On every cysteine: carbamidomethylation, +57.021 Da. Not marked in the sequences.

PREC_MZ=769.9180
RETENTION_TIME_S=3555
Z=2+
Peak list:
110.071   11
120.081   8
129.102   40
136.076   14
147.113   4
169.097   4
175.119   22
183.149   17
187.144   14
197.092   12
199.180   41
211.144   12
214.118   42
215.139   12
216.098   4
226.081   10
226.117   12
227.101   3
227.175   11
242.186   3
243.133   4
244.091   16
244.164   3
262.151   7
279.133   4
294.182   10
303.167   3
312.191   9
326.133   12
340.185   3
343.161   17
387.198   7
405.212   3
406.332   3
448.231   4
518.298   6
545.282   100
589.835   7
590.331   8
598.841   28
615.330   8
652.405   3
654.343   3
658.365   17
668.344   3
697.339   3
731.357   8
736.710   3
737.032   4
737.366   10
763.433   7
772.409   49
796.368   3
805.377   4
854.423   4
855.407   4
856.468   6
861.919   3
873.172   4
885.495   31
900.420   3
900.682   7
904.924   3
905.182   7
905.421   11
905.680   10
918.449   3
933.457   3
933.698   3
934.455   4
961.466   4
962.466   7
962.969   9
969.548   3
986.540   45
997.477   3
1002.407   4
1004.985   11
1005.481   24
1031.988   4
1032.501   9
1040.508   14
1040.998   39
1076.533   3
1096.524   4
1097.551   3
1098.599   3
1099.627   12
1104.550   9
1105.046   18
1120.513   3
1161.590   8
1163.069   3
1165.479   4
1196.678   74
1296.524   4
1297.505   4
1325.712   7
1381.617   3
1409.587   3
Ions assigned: {"y1": 175.12, "PL-CO internal": 183.15, "LT-CO internal": 187.14, "b2-NH3": 197.09, "PL internal": 211.14, "b2": 214.12, "LT internal": 215.14, "NE-CO internal": 216.10, "NE-H2O internal": 226.08, "EP internal": 227.10, "NE internal": 244.09, "y2": 262.15, "PLT-H2O internal": 294.18, "PLT internal": 312.19, "b3-NH3": 326.13, "EPL internal": 340.19, "b3": 343.16, "y3": 448.23, "y4": 545.28, "y10-H2O(2+)": 589.84, "y10-NH3(2+)": 590.33, "y10(2+)": 598.84, "PLTLNI internal": 652.41, "b6": 654.34, "y5": 658.37, "y6": 772.41, "y7": 885.50, "y8": 986.54, "y9": 1099.63, "y10": 1196.68, "y11": 1325.71}
Interpretation: VNEPLTLNIPWSR (confidence 0.99)
Molecular formula: C70H111N19O20
Calculated mass: 1537.8253 Da
Error: -2.5 ppm
Bond coverage: 11 of 12
From protein: Ephexin-1 (NGEF, Q8N5V2)
Taxon: Homo sapiens
Residues whose order the peaks leave open: V1-N2

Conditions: Derived from Homo sapiens. Precursors were fragmented using HCD.